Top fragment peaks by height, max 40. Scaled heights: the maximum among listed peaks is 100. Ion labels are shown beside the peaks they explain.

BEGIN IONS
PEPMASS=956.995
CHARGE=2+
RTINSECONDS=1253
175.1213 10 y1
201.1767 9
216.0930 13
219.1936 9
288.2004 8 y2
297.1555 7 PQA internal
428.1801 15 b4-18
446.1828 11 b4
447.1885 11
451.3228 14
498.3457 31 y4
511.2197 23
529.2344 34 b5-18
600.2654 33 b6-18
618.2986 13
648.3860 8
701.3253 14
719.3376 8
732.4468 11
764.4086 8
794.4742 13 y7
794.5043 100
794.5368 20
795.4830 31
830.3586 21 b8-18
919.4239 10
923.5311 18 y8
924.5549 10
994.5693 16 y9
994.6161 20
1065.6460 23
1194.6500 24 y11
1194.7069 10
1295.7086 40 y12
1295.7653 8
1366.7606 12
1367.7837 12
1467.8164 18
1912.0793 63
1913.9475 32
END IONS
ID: [+42.0106]-SSQTTATEAAEPQAPLLR
Certainty: 0.99
Formula: C80H133N23O31
Monoisotopic mass: 1911.9538 Da
Explained intensity: 36%
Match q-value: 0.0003
Source protein: RING-type E3 ubiquitin transferase (Ahy_A05g022271, A0A445D083)
Organism: Arachis hypogaea
Order not shown by the fragments: S1-T4, T5-A6, E8-A9, P12-A14, P15-L16

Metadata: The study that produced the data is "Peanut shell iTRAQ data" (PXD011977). The origin of the sample is Arachis hypogaea. Sample conditions: run type: fraction series; material: shell; extract: high-pH reversed-phase peptide fraction; itraq channels: mixed treatment conditions. Peptides were generated by digestion with trypsin. Measured on TripleTOF 5600.